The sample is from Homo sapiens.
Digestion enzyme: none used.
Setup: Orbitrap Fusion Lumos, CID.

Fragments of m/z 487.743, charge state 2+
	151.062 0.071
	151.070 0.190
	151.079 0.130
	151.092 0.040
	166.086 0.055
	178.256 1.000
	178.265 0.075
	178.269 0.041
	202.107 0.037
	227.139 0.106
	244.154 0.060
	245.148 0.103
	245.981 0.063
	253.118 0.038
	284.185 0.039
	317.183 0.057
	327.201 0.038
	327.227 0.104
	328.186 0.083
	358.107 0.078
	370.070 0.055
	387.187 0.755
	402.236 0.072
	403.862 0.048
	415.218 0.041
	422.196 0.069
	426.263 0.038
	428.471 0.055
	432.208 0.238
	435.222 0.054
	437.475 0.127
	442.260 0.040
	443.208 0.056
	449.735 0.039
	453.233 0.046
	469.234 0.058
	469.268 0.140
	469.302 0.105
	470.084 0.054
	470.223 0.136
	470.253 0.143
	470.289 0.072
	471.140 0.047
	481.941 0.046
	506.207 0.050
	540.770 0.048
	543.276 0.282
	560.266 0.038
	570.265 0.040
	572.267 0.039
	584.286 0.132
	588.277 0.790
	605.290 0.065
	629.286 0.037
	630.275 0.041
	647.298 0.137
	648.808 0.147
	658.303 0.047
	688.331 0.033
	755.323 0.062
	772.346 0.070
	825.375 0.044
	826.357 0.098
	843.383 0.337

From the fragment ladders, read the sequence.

The precursor is at m/z 487.743, its charge is 2+, and its neutral mass is 973.471 Da.

For the y series, read from the C-terminus and start from water plus a proton (19.018):
y 317.183: +298.165 = a gap that this step does not resolve
y 432.208: +115.025 = D
y 560.266: +128.058 = Q
y 647.298: +87.032 = S
What is left from the last y ion to MH+: 327.18 = a gap that this step does not resolve

b-ion series, N-terminus onward, starting at 1.007 (a proton):
b 328.186: +327.179 = a gap that this step does not resolve
b 415.218: +87.032 = S
b 543.276: +128.058 = Q
b 658.303: +115.027 = D
b 772.346: +114.043 = N
b 843.383: +71.037 = A
Going from the last b ion to the whole peptide (MH+ minus water): 113.09 = L/I

These steps get as far as [gap 327.179]SQDNAL, leaving the gaps open. L stands for leucine or isoleucine, which have the same mass.

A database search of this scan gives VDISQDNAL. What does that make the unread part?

327.179 Da is VDI, whose residues add up to 327.179.
Peptide mass: 973.472 Da (calculated).

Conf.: 0.99
Matched peaks: y3 = 317.183; y4 = 432.208; y5 = 560.266; y6 = 647.298; b3 = 328.186; b4 = 415.218; b5 = 543.276; b6 = 658.303; b7 = 772.346; b8 = 843.383; y6-H2O = 629.286; y6-NH3 = 630.275; b7-NH3 = 755.323; b8-H2O = 825.375; b8-NH3 = 826.357